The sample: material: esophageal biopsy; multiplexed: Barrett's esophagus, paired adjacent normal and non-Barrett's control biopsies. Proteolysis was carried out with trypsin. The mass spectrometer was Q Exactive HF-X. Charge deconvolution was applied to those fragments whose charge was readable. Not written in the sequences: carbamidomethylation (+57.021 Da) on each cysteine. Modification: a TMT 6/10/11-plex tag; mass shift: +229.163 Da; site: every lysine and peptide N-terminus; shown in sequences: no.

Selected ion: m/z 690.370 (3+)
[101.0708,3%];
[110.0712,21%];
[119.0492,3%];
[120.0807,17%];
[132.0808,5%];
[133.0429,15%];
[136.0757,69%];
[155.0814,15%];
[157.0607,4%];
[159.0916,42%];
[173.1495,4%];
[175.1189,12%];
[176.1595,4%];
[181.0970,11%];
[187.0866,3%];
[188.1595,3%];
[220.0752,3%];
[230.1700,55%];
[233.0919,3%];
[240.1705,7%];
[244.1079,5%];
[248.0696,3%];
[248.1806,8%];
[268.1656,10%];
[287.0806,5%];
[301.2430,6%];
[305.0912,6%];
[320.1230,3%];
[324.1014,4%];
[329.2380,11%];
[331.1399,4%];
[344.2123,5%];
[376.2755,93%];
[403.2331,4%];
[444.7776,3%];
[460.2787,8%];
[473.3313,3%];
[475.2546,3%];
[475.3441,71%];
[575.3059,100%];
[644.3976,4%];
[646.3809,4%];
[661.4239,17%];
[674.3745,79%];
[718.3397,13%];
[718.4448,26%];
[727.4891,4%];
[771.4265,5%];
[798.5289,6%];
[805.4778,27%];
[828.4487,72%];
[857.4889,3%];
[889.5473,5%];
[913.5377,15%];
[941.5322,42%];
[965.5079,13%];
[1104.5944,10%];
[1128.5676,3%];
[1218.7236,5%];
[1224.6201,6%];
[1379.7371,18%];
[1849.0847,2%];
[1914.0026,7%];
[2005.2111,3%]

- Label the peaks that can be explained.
  376.2755: y1, 475.3441: y2, 661.4239: y3, 718.4448: y4, 805.4778: y5, 965.5079: y6, 1128.5676: y7, 329.2380: b1, 460.2787: b2, 575.3059: b3, 674.3745: b4, 771.4265: b5, 828.4487: b6, 941.5322: b7, 1104.5944: b8, 644.3976: y3-NH3, 1224.6201: y8-NH3, 301.2430: a1, 646.3809: a4, 913.5377: a7, 155.0814: internal-PG, 220.0752: internal-CS-CO, 244.1079: internal-GW, 248.0696: internal-CS, 268.1656: internal-PGL, 287.0806: internal-CSG-H2O, 305.0912: internal-CSG, 324.1014: internal-YC, 331.1399: internal-SGW, 133.0429: immonium C(cam), 136.0757: immonium Y, 159.0916: immonium W, 230.1700: cleaved tag

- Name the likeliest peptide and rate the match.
  VMDVPGLYCSGWVK
Confidence: near certain

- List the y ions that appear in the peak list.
  y1, y2, y3, y4, y5, y6 and y7.

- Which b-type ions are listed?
  b1, b2, b3, b4, b5, b6, b7 and b8.

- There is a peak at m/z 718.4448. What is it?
  Peak m/z 718.4448 -> y4: the last 4 residues (GWVK), charge 1+.

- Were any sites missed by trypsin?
  No missed cleavages.